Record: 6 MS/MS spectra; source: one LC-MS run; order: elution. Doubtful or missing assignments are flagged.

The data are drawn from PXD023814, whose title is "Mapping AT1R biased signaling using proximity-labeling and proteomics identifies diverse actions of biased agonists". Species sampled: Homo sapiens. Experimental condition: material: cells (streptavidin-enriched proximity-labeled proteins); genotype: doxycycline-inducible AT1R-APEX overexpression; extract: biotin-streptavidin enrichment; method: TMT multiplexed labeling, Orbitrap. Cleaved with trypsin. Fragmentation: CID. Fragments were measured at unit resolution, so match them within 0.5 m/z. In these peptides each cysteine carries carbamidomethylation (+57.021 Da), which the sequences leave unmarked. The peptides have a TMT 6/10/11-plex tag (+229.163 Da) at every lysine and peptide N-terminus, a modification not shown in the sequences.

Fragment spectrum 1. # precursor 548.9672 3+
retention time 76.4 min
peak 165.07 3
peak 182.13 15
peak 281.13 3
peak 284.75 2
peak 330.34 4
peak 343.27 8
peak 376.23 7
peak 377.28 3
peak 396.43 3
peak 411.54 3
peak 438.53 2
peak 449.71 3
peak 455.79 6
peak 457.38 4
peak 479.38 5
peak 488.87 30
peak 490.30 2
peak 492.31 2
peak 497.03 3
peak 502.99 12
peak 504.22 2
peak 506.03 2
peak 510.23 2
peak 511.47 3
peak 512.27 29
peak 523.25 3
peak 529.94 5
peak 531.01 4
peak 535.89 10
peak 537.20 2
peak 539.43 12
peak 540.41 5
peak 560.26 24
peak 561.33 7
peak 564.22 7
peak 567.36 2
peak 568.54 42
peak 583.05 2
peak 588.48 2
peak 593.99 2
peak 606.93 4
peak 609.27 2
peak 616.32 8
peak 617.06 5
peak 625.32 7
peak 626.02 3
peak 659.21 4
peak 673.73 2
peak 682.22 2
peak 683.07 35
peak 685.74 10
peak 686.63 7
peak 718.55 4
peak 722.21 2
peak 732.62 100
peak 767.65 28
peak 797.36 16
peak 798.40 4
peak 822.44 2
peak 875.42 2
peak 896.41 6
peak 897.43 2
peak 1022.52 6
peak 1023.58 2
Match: LPQPPICTIDVY (0.90)
Formula: C73[13C]4H122N15[15N]O21S; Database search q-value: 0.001; Measured neutral mass: 1643.880 Da
Peak identities:
peak 165.07 3 = ?
peak 182.13 15 = y1
peak 281.13 3 = y2
peak 284.75 2 = ?
peak 330.34 4 = ?
peak 343.27 8 = b1
peak 376.23 7 = ?
peak 377.28 3 = ?
peak 396.43 3 = ?
peak 411.54 3 = ?
peak 438.53 2 = ?
peak 449.71 3 = ?
peak 455.79 6 = ?
peak 457.38 4 = ?
peak 479.38 5 = ?
peak 488.87 30 = ?
peak 490.30 2 = ?
peak 492.31 2 = ?
peak 497.03 3 = ?
peak 502.99 12 = ?
peak 504.22 2 = ?
peak 506.03 2 = ?
peak 510.23 2 = ?
peak 511.47 3 = ?
peak 512.27 29 = ?
peak 523.25 3 = ?
peak 529.94 5 = ?
peak 531.01 4 = ?
peak 535.89 10 = ?
peak 537.20 2 = ?
peak 539.43 12 = ?
peak 540.41 5 = ?
peak 560.26 24 = b8-H2O(2+) or b8-NH3(2+)
peak 561.33 7 = ?
peak 564.22 7 = ?
peak 567.36 2 = ?
peak 568.54 42 = b3
peak 583.05 2 = ?
peak 588.48 2 = ?
peak 593.99 2 = ?
peak 606.93 4 = ?
peak 609.27 2 = ?
peak 616.32 8 = b9-H2O(2+)
peak 617.06 5 = ?
peak 625.32 7 = ?
peak 626.02 3 = ?
peak 659.21 4 = ?
peak 673.73 2 = ?
peak 682.22 2 = ?
peak 683.07 35 = b10(2+)
peak 685.74 10 = ?
peak 686.63 7 = ?
peak 718.55 4 = ?
peak 722.21 2 = ?
peak 732.62 100 = b11(2+)
peak 767.65 28 = ?
peak 797.36 16 = ?
peak 798.40 4 = ?
peak 822.44 2 = ?
peak 875.42 2 = ?
peak 896.41 6 = ?
peak 897.43 2 = ?
peak 1022.52 6 = ?
peak 1023.58 2 = ?

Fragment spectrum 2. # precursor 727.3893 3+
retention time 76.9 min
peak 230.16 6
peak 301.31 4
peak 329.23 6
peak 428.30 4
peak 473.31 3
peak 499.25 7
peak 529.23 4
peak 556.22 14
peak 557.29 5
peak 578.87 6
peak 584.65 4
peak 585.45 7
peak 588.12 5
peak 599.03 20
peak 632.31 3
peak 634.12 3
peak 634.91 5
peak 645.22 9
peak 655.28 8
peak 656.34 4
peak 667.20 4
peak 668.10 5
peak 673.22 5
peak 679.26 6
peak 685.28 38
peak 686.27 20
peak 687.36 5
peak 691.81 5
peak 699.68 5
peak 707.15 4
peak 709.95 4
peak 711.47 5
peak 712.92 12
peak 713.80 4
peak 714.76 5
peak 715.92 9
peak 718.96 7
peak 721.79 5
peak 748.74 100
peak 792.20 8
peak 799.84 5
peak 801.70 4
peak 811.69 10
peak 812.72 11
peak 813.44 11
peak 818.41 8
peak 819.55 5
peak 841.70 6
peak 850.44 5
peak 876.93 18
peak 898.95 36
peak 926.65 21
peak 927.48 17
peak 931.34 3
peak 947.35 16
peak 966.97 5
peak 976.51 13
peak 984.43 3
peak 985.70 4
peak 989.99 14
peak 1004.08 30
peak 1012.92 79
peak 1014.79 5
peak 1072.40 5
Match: VVAVGYINEAIDEGNPLR with a sodium ion in place of a proton (+21.982 Da); the site is not settled (0.90)
Measured neutral mass: 2179.146 Da
Peak identities:
peak 230.16 6 = ?
peak 301.31 4 = ?
peak 329.23 6 = b1
peak 428.30 4 = b2
peak 473.31 3 = ?
peak 499.25 7 = ?
peak 529.23 4 = ?
peak 556.22 14 = y5
peak 557.29 5 = y5+i
peak 578.87 6 = ?
peak 584.65 4 = ?
peak 585.45 7 = ?
peak 588.12 5 = ?
peak 599.03 20 = b9(2+)
peak 632.31 3 = ?
peak 634.12 3 = ?
peak 634.91 5 = ?
peak 645.22 9 = ?
peak 655.28 8 = b5
peak 656.34 4 = b5+i
peak 667.20 4 = ?
peak 668.10 5 = ?
peak 673.22 5 = ?
peak 679.26 6 = ?
peak 685.28 38 = y6
peak 686.27 20 = y6+i
peak 687.36 5 = ?
peak 691.81 5 = ?
peak 699.68 5 = ?
peak 707.15 4 = ?
peak 709.95 4 = ?
peak 711.47 5 = ?
peak 712.92 12 = ?
peak 713.80 4 = ?
peak 714.76 5 = ?
peak 715.92 9 = ?
peak 718.96 7 = ?
peak 721.79 5 = ?
peak 748.74 100 = b12(2+)
peak 792.20 8 = y14(2+)
peak 799.84 5 = ?
peak 801.70 4 = ?
peak 811.69 10 = ?
peak 812.72 11 = b13(2+)
peak 813.44 11 = ?
peak 818.41 8 = b6
peak 819.55 5 = b6+i
peak 841.70 6 = ?
peak 850.44 5 = ?
peak 876.93 18 = y16(2+)
peak 898.95 36 = b15(2+)
peak 926.65 21 = y17(2+)
peak 927.48 17 = ?
peak 931.34 3 = ?
peak 947.35 16 = b16(2+)
peak 966.97 5 = ?
peak 976.51 13 = ?
peak 984.43 3 = y9
peak 985.70 4 = ?
peak 989.99 14 = ?
peak 1004.08 30 = ?
peak 1012.92 79 = ?
peak 1014.79 5 = ?
peak 1072.40 5 = ?

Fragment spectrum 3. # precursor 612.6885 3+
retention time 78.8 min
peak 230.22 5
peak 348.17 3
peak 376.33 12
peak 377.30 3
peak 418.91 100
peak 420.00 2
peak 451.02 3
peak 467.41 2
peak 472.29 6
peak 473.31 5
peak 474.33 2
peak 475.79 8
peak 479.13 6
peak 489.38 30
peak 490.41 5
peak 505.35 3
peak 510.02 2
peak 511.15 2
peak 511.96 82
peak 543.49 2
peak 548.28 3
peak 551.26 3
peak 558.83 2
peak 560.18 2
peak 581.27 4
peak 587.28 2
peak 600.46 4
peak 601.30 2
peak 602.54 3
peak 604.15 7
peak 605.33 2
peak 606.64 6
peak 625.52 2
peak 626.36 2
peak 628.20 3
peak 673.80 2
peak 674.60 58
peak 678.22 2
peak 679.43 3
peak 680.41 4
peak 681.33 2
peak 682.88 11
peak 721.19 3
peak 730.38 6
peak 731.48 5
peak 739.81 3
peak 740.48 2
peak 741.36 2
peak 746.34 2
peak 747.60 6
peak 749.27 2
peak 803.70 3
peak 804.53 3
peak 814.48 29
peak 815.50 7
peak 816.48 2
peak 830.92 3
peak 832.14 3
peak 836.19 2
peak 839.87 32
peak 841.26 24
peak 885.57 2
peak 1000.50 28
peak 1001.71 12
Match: IEGVLSGDPLDLK with a sodium ion in place of a proton (+21.982 Da) (unlocalised) (0.90)
Measured neutral mass: 1835.044 Da
Peak identities:
peak 230.22 5 = ?
peak 348.17 3 = ?
peak 376.33 12 = y1
peak 377.30 3 = y1+i
peak 418.91 100 = y5(2+)
peak 420.00 2 = ?
peak 451.02 3 = ?
peak 467.41 2 = ?
peak 472.29 6 = ?
peak 473.31 5 = ?
peak 474.33 2 = ?
peak 475.79 8 = ?
peak 479.13 6 = ?
peak 489.38 30 = y2
peak 490.41 5 = y2+i
peak 505.35 3 = ?
peak 510.02 2 = ?
peak 511.15 2 = ?
peak 511.96 82 = ?
peak 543.49 2 = ?
peak 548.28 3 = y8(2+)
peak 551.26 3 = ?
peak 558.83 2 = ?
peak 560.18 2 = ?
peak 581.27 4 = ?
peak 587.28 2 = ?
peak 600.46 4 = ?
peak 601.30 2 = ?
peak 602.54 3 = ?
peak 604.15 7 = ?
peak 605.33 2 = ?
peak 606.64 6 = ?
peak 625.52 2 = ?
peak 626.36 2 = y3
peak 628.20 3 = ?
peak 673.80 2 = ?
peak 674.60 58 = b11(2+)
peak 678.22 2 = ?
peak 679.43 3 = ?
peak 680.41 4 = ?
peak 681.33 2 = ?
peak 682.88 11 = y11(2+)
peak 721.19 3 = ?
peak 730.38 6 = ?
peak 731.48 5 = ?
peak 739.81 3 = ?
peak 740.48 2 = ?
peak 741.36 2 = ?
peak 746.34 2 = ?
peak 747.60 6 = y12(2+)
peak 749.27 2 = ?
peak 803.70 3 = ?
peak 804.53 3 = ?
peak 814.48 29 = ?
peak 815.50 7 = ?
peak 816.48 2 = ?
peak 830.92 3 = ?
peak 832.14 3 = ?
peak 836.19 2 = ?
peak 839.87 32 = ?
peak 841.26 24 = ?
peak 885.57 2 = b7
peak 1000.50 28 = b8
peak 1001.71 12 = ?

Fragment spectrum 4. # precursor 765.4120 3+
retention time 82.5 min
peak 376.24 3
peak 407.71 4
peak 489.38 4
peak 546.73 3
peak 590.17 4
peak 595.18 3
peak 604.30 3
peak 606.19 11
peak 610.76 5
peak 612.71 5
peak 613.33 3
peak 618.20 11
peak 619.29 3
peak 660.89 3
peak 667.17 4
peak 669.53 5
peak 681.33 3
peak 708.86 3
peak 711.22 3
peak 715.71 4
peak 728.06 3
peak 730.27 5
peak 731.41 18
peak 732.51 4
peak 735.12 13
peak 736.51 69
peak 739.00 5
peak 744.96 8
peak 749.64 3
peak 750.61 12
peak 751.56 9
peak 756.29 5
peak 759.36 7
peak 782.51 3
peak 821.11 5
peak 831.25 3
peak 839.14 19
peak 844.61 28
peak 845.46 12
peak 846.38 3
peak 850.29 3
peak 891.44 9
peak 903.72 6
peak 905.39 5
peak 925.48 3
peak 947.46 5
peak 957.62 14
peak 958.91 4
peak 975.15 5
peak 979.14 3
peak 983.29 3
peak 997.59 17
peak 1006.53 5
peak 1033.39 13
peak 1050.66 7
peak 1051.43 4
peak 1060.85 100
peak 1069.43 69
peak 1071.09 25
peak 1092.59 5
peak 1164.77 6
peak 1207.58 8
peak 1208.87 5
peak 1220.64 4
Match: unknown
Measured neutral mass: 2293.214 Da

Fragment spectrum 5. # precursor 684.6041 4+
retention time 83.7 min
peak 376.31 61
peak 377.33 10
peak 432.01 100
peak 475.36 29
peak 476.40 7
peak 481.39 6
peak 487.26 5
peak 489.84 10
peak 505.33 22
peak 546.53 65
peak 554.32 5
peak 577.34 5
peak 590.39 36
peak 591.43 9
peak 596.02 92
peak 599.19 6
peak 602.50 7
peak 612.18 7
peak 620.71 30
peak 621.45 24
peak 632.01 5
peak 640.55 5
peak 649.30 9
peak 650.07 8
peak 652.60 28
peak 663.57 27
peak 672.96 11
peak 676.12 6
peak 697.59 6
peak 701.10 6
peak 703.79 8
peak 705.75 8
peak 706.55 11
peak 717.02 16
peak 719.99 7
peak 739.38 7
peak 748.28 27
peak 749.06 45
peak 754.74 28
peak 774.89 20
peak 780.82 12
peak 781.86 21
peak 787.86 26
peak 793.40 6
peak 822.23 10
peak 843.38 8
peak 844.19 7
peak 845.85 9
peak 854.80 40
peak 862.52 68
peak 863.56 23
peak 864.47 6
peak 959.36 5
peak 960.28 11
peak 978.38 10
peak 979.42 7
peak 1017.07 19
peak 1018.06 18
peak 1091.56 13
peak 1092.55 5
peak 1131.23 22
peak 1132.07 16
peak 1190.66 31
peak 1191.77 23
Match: EAFTDADNFGIQFPLDLDVK and a sodium ion in place of a proton (+21.982 Da), position not fixed by the fragments (0.90)
Measured neutral mass: 2734.387 Da
Peak identities:
peak 376.31 61 = y1
peak 377.33 10 = y1+i
peak 432.01 100 = ?
peak 475.36 29 = y2
peak 476.40 7 = y2+i
peak 481.39 6 = ?
peak 487.26 5 = ?
peak 489.84 10 = ?
peak 505.33 22 = ?
peak 546.53 65 = ?
peak 554.32 5 = ?
peak 577.34 5 = b3
peak 590.39 36 = y3
peak 591.43 9 = y3+i
peak 596.02 92 = ?
peak 599.19 6 = ?
peak 602.50 7 = ?
peak 612.18 7 = ?
peak 620.71 30 = ?
peak 621.45 24 = ?
peak 632.01 5 = ?
peak 640.55 5 = b10-H2O(2+)
peak 649.30 9 = b10(2+)
peak 650.07 8 = ?
peak 652.60 28 = ?
peak 663.57 27 = y9(2+)
peak 672.96 11 = ?
peak 676.12 6 = ?
peak 697.59 6 = ?
peak 701.10 6 = ?
peak 703.79 8 = ?
peak 705.75 8 = b11(2+)
peak 706.55 11 = ?
peak 717.02 16 = ?
peak 719.99 7 = y10(2+)
peak 739.38 7 = ?
peak 748.28 27 = y11(2+)
peak 749.06 45 = ?
peak 754.74 28 = ?
peak 774.89 20 = ?
peak 780.82 12 = ?
peak 781.86 21 = ?
peak 787.86 26 = ?
peak 793.40 6 = b5
peak 822.23 10 = y12(2+)
peak 843.38 8 = b13(2+)
peak 844.19 7 = ?
peak 845.85 9 = ?
peak 854.80 40 = ?
peak 862.52 68 = ?
peak 863.56 23 = ?
peak 864.47 6 = ?
peak 959.36 5 = ?
peak 960.28 11 = ?
peak 978.38 10 = ?
peak 979.42 7 = ?
peak 1017.07 19 = b16(2+)
peak 1018.06 18 = ?
peak 1091.56 13 = ?
peak 1092.55 5 = ?
peak 1131.23 22 = b18(2+)
peak 1132.07 16 = ?
peak 1190.66 31 = ?
peak 1191.77 23 = ?

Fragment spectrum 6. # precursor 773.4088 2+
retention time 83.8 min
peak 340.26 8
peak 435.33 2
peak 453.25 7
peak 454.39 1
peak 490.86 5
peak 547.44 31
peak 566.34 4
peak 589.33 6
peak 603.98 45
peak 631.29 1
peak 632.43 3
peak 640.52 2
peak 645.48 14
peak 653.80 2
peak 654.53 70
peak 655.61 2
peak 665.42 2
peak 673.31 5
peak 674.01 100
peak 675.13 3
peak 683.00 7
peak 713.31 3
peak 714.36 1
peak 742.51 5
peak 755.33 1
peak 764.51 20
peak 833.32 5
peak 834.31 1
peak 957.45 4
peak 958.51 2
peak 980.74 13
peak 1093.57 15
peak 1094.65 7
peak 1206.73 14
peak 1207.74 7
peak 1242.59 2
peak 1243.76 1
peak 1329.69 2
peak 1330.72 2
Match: EETPFFLLTGY (0.99)
Formula: C72[13C]4H109N12[15N]O21; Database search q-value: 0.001; Measured neutral mass: 1544.803 Da
Peak identities:
peak 340.26 8 = y3
peak 435.33 2 = ?
peak 453.25 7 = y4
peak 454.39 1 = y4+i
peak 490.86 5 = ?
peak 547.44 31 = ?
peak 566.34 4 = y5
peak 589.33 6 = b3
peak 603.98 45 = ?
peak 631.29 1 = ?
peak 632.43 3 = ?
peak 640.52 2 = ?
peak 645.48 14 = ?
peak 653.80 2 = ?
peak 654.53 70 = ?
peak 655.61 2 = ?
peak 665.42 2 = ?
peak 673.31 5 = ?
peak 674.01 100 = ?
peak 675.13 3 = ?
peak 683.00 7 = ?
peak 713.31 3 = y6
peak 714.36 1 = y6+i
peak 742.51 5 = ?
peak 755.33 1 = ?
peak 764.51 20 = precursor-H2O(2+)
peak 833.32 5 = b5
peak 834.31 1 = b5+i
peak 957.45 4 = y8
peak 958.51 2 = y8+i
peak 980.74 13 = b6
peak 1093.57 15 = b7
peak 1094.65 7 = b7+i
peak 1206.73 14 = b8
peak 1207.74 7 = b8+i
peak 1242.59 2 = ?
peak 1243.76 1 = ?
peak 1329.69 2 = ?
peak 1330.72 2 = ?